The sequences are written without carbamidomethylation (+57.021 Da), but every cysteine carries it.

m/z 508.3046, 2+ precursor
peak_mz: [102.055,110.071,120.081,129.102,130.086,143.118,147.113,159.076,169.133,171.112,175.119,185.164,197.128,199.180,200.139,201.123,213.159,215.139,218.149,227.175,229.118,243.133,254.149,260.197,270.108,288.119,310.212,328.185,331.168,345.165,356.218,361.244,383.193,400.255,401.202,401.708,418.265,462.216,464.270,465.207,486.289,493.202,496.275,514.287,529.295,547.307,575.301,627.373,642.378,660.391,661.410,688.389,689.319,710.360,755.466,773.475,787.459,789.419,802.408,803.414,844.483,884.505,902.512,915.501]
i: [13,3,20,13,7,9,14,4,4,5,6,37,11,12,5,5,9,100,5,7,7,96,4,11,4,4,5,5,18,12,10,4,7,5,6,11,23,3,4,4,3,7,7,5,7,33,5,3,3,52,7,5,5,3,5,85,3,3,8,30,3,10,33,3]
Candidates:
1) LEILEGTLK: near certain
Molecular formula: C46H82N10O15 | Calculated monoisotopic mass: 1014.5961 Da | Share of listed intensity explained: 66% | Backbone bonds with an ion: 8 of 8 | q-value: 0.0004 | Source protein: Uncharacterized protein (AXG93_4751s1330, A0A176VHF4) | Protein positions: 415-423 | Observed mass: 1014.595 Da | Order taken from the database: none
Assigned peaks: 215.139 -> a2+, 243.133 -> b2+, 773.475 -> y7+, 660.391 -> y6+, 547.307 -> y5+, 902.512 -> y8+, 418.265 -> y4+, 147.113 -> y1+, 102.055 -> Imm-E, 129.102 -> y1-H2O+, 199.180 -> IL-CO internal, 260.197 -> y2+, 356.218 -> b3+, 884.505 -> y8-H2O+, 227.175 -> IL internal, 130.086 -> y1-NH3+, 529.295 -> y5-H2O+, 401.202 -> LEGT internal, 201.123 -> y4-NH3++, 755.466 -> y7-H2O+, 400.255 -> y4-H2O+, 270.108 -> EGT-H2O internal, 159.076 -> GT internal, 288.119 -> EGT internal, 361.244 -> y3+, 642.378 -> y6-H2O+

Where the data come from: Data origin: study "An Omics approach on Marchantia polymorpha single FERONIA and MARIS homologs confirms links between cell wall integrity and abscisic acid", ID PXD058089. Taxon: Marchantia polymorpha. Experimental condition: run type: fraction series; material: thallus with rhizoids; pooled conditions: Tak-1, Tak-2, Mpfer-1, Mpmri-1; extract: strong cation exchange fractionation; fraction: SCX fraction 7. The enzyme used for digestion was trypsin. The spectra come from Q Exactive Plus, and fragmentation was by HCD.